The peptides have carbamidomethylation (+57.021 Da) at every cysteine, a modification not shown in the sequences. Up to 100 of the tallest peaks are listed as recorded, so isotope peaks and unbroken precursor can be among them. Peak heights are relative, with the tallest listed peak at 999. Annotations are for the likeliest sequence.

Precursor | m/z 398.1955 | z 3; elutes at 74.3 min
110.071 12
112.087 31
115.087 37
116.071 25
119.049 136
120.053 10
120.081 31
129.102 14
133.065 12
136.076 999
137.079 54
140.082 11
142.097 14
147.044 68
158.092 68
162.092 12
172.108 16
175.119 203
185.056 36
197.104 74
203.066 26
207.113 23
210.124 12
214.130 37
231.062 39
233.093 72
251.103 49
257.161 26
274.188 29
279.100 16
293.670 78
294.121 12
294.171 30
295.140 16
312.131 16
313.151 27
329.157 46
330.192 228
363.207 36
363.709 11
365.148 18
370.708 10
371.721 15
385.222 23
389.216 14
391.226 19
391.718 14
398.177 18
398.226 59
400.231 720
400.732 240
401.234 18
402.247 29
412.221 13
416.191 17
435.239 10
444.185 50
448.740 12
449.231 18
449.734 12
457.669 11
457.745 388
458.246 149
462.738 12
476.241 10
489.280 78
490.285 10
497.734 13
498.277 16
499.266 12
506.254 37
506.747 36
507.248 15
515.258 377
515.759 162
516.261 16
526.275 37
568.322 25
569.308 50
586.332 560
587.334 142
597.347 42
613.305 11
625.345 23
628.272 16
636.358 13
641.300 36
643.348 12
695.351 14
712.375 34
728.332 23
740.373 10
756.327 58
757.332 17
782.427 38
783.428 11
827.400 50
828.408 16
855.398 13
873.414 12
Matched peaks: 112.087 (Imm-R-NH3), 136.076 (Imm-Y), 137.079 (Imm-Y isotope), 158.092 (y1-NH3), 175.119 (y1), 203.066 (DD-CO internal), 214.130 (GR internal), 231.062 (DD internal), 251.103 (a2), 257.161 (y2-NH3), 274.188 (y2), 279.100 (b2), 293.670 (y5(2+)), 294.171 (y5(2+) isotope), 295.140 (PSQ-H2O internal), 313.151 (PSQ internal), 329.157 (DGR internal), 363.207 (y6-NH3(2+)), 363.709 (y6-NH3(2+) isotope), 371.721 (y6(2+)), 385.222 (y3-NH3), 391.226 (y7-H2O(2+)), 391.718 (y7-NH3(2+)), 400.231 (y7(2+)), 400.732 (y7(2+) isotope), 401.234 (y7(2+) 2nd isotope), 402.247 (y3), 412.221 (PSQV internal), 444.185 (DDGR internal), 448.740 (y8-H2O(2+)), 449.231 (y8-NH3(2+)), 449.734 (y8-NH3(2+) isotope), 457.745 (y8(2+)), 458.246 (y8(2+) isotope), 489.280 (y4), 490.285 (y4 isotope), 506.254 (y9-H2O(2+)), 506.747 (y9-NH3(2+)), 507.248 (y9-NH3(2+) isotope), 515.258 (y9(2+)), 515.759 (y9(2+) isotope), 516.261 (y9(2+) 2nd isotope), 568.322 (y5-H2O), 569.308 (y5-NH3), 586.332 (y5), 587.334 (y5 isotope), 782.427 (y7-NH3), 783.428 (y7-NH3 isotope)
Suggested sequence: YDDGRPSQVR (almost certain, 99%)
Molecular formula: C49H77N17O18
Precursor mass error: +1.2 ppm
Explained intensity: 77%
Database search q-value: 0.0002
From protein: Conserved protein TB18.5 (TB18.5, L7N657)
Location: 58-67
Species: Mycobacterium tuberculosis
Neutral mass: 1191.565 Da

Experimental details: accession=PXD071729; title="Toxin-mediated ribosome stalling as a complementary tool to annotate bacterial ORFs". Organism(s): Mycobacterium tuberculosis H37Rv. enzyme=trypsin. The mass spectrometer used for acquisition was Orbitrap Eclipse.